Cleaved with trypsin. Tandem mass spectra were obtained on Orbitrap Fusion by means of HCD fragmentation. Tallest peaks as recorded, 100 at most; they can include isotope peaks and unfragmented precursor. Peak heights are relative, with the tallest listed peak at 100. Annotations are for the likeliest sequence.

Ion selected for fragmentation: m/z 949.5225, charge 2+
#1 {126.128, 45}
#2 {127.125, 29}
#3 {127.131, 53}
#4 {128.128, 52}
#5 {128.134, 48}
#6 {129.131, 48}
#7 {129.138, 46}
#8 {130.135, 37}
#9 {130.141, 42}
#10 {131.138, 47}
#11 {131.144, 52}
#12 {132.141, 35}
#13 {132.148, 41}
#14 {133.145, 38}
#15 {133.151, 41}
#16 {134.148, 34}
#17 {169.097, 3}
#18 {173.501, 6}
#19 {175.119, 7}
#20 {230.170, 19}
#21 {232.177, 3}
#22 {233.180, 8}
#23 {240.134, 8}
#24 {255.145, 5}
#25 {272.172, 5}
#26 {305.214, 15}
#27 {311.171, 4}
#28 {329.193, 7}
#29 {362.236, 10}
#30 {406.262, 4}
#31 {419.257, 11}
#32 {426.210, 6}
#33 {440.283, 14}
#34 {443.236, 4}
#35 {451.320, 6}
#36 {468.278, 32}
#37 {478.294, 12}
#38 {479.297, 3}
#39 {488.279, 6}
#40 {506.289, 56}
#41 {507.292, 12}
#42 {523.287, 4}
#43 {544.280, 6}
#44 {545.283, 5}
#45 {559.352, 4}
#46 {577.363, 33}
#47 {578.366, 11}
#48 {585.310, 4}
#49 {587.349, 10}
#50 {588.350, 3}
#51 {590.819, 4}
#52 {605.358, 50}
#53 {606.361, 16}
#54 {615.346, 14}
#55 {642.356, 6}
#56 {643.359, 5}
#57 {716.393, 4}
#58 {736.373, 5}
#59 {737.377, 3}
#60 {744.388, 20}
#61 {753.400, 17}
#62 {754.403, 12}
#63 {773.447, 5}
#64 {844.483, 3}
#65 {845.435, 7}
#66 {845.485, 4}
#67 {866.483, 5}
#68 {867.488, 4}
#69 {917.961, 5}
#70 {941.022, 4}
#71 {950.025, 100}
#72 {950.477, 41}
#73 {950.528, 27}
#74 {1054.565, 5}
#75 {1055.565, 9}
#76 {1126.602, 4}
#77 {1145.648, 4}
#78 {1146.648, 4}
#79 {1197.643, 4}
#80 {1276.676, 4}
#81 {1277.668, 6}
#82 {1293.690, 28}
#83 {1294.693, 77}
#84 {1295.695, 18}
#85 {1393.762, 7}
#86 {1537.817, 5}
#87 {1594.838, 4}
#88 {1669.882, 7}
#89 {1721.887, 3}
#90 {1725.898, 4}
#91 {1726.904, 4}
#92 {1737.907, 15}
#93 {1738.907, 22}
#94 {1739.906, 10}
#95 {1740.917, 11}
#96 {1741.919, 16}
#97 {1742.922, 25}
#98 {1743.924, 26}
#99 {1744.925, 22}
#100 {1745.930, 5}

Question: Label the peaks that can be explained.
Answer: y1 +R at 175.12 | y2 +P at 272.17 | y3 +G at 329.19 | y4 +N at 443.24 | y6 +AA at 585.31 | y8 +PA at 753.40 | y9 +L at 866.48 | y11 +ST at 1054.57 | y14 +PAA at 1293.69 | b1 +(tmtpro)-G at 362.24 | b2 +G at 419.26 | b3 +S at 506.29 | b4 +V at 605.36 | b6 +PA at 773.45 | b7 +A at 844.48 | b10 +STL at 1145.65 | y2-NH3 at 255.15 | y4-NH3 at 426.21 | y8-NH3 at 736.37 | b3-H2O at 488.28 | b4-H2O at 587.35 | a3 at 478.29 | a4 at 577.36 | internal-PAA at 240.13 | internal-PAAA at 311.17 | intact tag at 305.21 | tag reporter at 126.13 | tag reporter at 127.13 | tag reporter at 127.13 | tag reporter at 128.13 | tag reporter at 128.13 | tag reporter at 129.13 | tag reporter at 129.14 | tag reporter at 130.14 | tag reporter at 130.14 | tag reporter at 131.14 | tag reporter at 131.14 | tag reporter at 132.14 | tag reporter at 132.15 | tag reporter at 133.15 | tag reporter at 133.15 | tag reporter at 134.15 | a3 M+1 at 479.30 | b3 M+1 at 507.29 | a4 M+1 at 578.37 | b4-H2O M+1 at 588.35 | b4 M+1 at 606.36 | y8-NH3 M+1 at 737.38 | y8 M+1 at 754.40 | y9 M+1 at 867.49 | b10 M+1 at 1146.65

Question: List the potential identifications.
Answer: (tmtpro)-GGSVPAASTLPAAANGPR, probability 99%

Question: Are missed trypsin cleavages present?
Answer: The peptide contains none.

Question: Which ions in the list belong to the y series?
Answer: y1, y2, y3, y4, y6, y8, y9, y11 and y14.

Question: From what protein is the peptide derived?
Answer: Ras-related protein Rab-26 (Rab26, P51156), residues 11 to 28.